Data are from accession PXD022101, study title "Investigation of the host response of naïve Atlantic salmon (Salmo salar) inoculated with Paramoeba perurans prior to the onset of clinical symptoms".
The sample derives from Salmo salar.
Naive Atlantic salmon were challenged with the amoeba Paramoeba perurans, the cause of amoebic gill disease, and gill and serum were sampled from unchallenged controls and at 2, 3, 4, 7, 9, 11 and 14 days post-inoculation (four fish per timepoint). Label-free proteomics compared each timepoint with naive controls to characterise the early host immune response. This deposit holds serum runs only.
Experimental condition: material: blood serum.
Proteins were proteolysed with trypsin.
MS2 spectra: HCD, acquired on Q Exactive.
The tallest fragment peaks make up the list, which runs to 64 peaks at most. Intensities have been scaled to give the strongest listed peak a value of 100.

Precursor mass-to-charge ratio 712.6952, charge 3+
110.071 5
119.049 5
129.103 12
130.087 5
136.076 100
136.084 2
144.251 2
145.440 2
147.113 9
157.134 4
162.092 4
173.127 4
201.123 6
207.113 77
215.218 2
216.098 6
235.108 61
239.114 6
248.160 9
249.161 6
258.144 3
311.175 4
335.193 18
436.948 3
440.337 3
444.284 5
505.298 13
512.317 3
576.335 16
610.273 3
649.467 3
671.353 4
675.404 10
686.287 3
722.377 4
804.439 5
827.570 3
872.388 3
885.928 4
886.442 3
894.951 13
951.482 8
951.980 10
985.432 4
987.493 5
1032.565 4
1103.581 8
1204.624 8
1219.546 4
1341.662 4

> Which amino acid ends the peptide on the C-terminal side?
Residue: lysine (K).

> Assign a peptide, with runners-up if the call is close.
YALSQMTHTADLEVAGLSTK, probability 99%

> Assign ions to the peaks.
imm(H) 110.071
y1-H2O 129.103
y1-NH3 130.087
imm(Y) 136.076
y1 147.113
LS-CO internal 173.127
LS internal 201.123
a2 207.113
SQ internal 216.098
b2 235.108
TH internal 239.114
y2 248.160
GLS internal 258.144
y3 335.193
y5 505.298
y6 576.335
b11++ 610.273
y13++ 671.353
y7 675.404
y8 804.439
y17++ 894.951
y18++ 951.482
y18++ 13C 951.980
y10 1032.565
b11 1219.546